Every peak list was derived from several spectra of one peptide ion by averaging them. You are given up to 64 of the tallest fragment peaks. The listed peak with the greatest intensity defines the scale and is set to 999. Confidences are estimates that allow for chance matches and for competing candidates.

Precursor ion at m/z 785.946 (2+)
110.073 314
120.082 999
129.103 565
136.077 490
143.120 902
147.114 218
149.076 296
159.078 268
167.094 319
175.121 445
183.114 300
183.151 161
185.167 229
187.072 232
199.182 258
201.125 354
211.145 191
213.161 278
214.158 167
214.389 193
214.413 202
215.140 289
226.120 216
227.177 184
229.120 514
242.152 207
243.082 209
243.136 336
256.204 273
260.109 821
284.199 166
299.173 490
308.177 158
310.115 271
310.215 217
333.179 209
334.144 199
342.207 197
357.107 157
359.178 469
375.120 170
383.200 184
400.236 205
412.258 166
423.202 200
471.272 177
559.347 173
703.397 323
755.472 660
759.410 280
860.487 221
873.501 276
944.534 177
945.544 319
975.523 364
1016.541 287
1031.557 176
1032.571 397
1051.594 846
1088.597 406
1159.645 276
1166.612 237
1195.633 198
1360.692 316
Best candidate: LGIQAFE[Carbamidomethyl]PVLIEGK, confident
Chemical formula: C73H119N17O21 | Calculated monoisotopic mass: 1569.8766 Da | Explained intensity: 30% | Bond coverage: 8 of 13 | Protein: DNA-directed RNA polymerase subunit beta' (rpoC, P0A8T7) | Position in protein: 432-445 | Protein's organism: Escherichia coli | Residues whose order the peaks leave open: L1-I3, P8-V9, E12-G13
Peak assignments:
110.073 314 ?
120.082 999 immonium F
129.103 565 y(1)-H2O
136.077 490 ?
143.120 902 a(2)
147.114 218 y(1)
149.076 296 ?
159.078 268 ?
167.094 319 ?
175.121 445 ?
183.114 300 ?
183.151 161 ?
185.167 229 ?
187.072 232 ?
199.182 258 ?
201.125 354 ?
211.145 191 ?
213.161 278 ?
214.158 167 ?
214.389 193 ?
214.413 202 ?
215.140 289 ?
226.120 216 ?
227.177 184 ?
229.120 514 ?
242.152 207 ?
243.082 209 ?
243.136 336 ?
256.204 273 a(3)
260.109 821 ?
284.199 166 b(3)
299.173 490 int GIQ
308.177 158 ?
310.115 271 ?
310.215 217 int PVL
333.179 209 y(3)
334.144 199 ?
342.207 197 ?
357.107 157 ?
359.178 469 ?
375.120 170 ?
383.200 184 int E[Carbamidomethyl]PV
400.236 205 ?
412.258 166 b(4)
423.202 200 ?
471.272 177 y(8)^2+
559.347 173 y(5)
703.397 323 ?
755.472 660 y(7)
759.410 280 ?
860.487 221 ?
873.501 276 ?
944.534 177 ?
945.544 319 ?
975.523 364 ?
1016.541 287 ?
1031.557 176 ?
1032.571 397 ?
1051.594 846 ?
1088.597 406 y(9)
1159.645 276 y(10)
1166.612 237 ?
1195.633 198 ?
1360.692 316 ?

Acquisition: The origin of the sample is Escherichia coli. Precursor fragmentation: HCD.